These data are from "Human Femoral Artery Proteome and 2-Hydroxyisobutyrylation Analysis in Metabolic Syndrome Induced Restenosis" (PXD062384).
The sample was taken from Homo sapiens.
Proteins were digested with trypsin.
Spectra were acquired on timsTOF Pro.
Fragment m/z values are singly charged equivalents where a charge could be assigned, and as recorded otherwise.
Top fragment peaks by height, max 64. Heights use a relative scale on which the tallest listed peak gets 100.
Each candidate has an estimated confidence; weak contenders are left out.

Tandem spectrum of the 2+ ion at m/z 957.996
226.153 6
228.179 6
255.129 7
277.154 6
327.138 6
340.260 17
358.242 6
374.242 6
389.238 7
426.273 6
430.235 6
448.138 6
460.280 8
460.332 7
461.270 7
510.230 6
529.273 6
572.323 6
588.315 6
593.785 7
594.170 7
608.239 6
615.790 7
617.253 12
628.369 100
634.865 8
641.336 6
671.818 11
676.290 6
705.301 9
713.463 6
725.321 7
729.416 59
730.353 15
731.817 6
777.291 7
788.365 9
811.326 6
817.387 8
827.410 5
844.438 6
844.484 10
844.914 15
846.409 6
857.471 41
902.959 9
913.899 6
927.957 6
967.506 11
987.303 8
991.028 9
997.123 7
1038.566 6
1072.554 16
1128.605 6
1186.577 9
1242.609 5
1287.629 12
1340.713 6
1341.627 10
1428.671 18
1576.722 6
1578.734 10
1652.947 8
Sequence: LLLFSDGN[Ammonia-loss]SQGATPAAIEK
Est. probability: 0.70
Observed mass: 1913.977 Da
Peaks accounted for: 628.369: y6, 729.416: y7, 857.471: y9, 1428.671: y15, 340.260: b3, 1072.554: y11, 844.914: y17^2+, 1287.629: b13, 967.506: y10-18, 1341.627: y14, 1186.577: b12, 788.365: y16^2+, 460.280: y4, 389.238: y3, 374.242: int(LLF)